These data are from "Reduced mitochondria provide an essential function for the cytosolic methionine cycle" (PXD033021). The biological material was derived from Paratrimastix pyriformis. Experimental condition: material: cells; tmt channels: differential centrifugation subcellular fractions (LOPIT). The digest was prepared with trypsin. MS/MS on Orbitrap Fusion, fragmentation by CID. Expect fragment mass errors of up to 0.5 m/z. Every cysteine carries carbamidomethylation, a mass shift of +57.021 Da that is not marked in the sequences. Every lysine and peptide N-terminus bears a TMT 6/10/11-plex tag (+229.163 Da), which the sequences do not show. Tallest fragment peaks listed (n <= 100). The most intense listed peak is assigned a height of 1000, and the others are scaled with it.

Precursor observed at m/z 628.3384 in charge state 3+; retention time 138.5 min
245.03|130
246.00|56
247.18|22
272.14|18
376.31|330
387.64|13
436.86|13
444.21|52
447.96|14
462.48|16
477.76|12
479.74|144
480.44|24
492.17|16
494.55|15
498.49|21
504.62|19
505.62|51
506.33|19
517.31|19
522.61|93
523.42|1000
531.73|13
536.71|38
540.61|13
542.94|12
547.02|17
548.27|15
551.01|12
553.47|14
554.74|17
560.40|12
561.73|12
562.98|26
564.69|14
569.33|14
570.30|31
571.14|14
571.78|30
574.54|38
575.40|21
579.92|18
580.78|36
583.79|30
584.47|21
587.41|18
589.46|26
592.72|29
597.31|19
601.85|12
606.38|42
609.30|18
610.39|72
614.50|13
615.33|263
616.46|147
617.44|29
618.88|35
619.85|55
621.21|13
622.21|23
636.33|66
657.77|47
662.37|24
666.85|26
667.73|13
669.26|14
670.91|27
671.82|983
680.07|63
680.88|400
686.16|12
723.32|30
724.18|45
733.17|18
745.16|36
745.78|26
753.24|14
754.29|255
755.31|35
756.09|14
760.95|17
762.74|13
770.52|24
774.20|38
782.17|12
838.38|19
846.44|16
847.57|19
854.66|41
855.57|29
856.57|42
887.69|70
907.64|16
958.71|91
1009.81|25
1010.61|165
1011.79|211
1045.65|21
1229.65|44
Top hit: YSM[Oxidation]FLASDSLFK, 0.99
Mods: oxidation on M3; Theoretical neutral mass: 1881.9952 Da; Error: -1.0 ppm; Bond coverage: 6 of 11; From protein: 60S ribosomal protein L10a (PAPYR_5675, A0ABQ8UKK6); Position in protein: 111-122; Organism: Paratrimastix pyriformis; Residues the ladder does not order: Y1-S2, M3-L5, D8-L10
Fragment annotation: 523.42 y2 | 671.82 b10-H2O++ | 680.88 b10++ | 376.31 y1 | 615.33 b9-H2O++ | 754.29 b11++ | 479.74 b6++ | 958.71 b6 | 887.69 b5 | 1229.65 b9-H2O | 480.44 b2 | 1045.65 b7